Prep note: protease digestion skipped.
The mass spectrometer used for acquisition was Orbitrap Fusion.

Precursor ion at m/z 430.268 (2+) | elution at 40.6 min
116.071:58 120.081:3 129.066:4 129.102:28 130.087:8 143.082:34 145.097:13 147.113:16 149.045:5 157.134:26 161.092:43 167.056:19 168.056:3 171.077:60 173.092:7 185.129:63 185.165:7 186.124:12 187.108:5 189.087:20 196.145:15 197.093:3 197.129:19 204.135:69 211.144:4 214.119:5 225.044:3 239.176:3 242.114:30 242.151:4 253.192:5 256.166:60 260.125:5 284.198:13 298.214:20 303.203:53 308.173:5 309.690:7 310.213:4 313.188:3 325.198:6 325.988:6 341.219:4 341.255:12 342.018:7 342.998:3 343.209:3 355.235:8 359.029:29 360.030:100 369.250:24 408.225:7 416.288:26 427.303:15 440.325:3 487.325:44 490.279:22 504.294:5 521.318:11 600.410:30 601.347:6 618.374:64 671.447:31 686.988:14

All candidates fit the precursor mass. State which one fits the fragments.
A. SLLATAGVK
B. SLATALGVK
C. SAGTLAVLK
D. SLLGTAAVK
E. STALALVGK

E, which is STALALVGK.

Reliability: 99%
Annotated peaks: 129.102 -> y1-H2O; 130.087 -> y1-NH3; 147.113 -> y1; 161.092 -> a2; 171.077 -> b2-H2O; 186.124 -> y2-H2O; 187.108 -> y2-NH3; 189.087 -> b2; 204.135 -> y2; 242.114 -> b3-H2O; 256.166 -> internal ALA; 260.125 -> b3; 284.198 -> internal ALV; 298.214 -> internal LAL; 303.203 -> y3; 341.219 -> internal ALVG; 369.250 -> internal ALAL; 416.288 -> y4; 487.325 -> y5; 600.410 -> y6; 671.447 -> y7